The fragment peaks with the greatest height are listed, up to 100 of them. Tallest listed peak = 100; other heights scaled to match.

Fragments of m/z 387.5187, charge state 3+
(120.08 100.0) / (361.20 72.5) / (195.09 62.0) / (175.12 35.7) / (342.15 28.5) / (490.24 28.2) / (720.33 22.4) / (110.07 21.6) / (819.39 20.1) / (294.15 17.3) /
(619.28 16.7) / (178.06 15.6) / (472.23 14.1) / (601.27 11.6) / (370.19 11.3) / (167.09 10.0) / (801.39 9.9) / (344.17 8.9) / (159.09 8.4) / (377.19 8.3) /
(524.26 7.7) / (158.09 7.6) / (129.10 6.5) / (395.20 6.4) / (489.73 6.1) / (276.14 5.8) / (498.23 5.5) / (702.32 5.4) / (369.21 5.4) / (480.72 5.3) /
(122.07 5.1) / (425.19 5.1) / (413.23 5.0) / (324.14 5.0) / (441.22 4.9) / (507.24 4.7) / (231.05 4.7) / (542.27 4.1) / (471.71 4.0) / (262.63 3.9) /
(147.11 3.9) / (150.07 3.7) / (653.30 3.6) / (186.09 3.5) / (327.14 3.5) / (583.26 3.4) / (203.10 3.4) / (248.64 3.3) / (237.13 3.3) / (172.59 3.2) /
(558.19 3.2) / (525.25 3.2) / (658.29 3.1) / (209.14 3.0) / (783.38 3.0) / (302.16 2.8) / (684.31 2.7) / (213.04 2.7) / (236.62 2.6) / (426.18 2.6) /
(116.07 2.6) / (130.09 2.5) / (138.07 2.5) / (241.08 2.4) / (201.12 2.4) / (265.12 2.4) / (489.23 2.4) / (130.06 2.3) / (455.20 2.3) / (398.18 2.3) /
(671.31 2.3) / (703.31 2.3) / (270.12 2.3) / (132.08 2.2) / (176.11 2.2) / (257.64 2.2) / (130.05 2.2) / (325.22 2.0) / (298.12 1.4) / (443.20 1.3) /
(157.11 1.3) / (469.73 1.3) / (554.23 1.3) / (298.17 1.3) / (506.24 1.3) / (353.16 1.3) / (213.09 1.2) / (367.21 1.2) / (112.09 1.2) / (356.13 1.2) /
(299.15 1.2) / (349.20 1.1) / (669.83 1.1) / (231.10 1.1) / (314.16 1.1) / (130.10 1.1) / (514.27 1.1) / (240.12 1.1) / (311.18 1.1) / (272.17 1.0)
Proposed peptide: FGHVTEEWR
Match confidence: high, 99%
Mods: none | Theoretical neutral mass: 1159.5411 Da | Share of listed intensity explained: 76% | Source protein: Synaptotagmin-1 (SYT1, P21579) | Taxon: Homo sapiens | Precursor neutral mass: 1159.534 Da | Residues whose order the peaks leave open: G2-H3
What each peak is: immonium H at 110.07, immonium R-NH3 at 112.09, immonium F at 120.08, y1-H2O at 157.11, y1-NH3 at 158.09, immonium W at 159.09, int. GH-CO at 167.09, y2-NH3^2+ at 172.59, y1 at 175.12, int. GH at 195.09, int. VT at 201.12, int. TE-CO at 203.10, int. HV-CO at 209.14, int. TE-H2O at 213.09, int. TE at 231.10, y3-H2O^2+ at 236.62, int. HV at 237.13, b5-H2O^2+ at 262.63, int. GHV at 294.15, a3 at 314.16, b3-H2O at 324.14, b3 at 342.15, y2-NH3 at 344.17, y2 at 361.20, int. GHVT at 395.20, a4 at 413.23, b4 at 441.22, y7-H2O^2+ at 469.73, y3-H2O at 472.23, y3 at 490.24, y8-H2O^2+ at 498.23, y8^2+ at 507.24, a5 at 514.27, b5-H2O at 524.26, b5 at 542.27, y4-H2O at 601.27, y4 at 619.28, b6-H2O at 653.30, b6 at 671.31, y5-H2O at 702.32, y5 at 720.33, y6-H2O at 801.39, y6 at 819.39

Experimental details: The sample is from Homo sapiens. Which fragmentation method? HCD.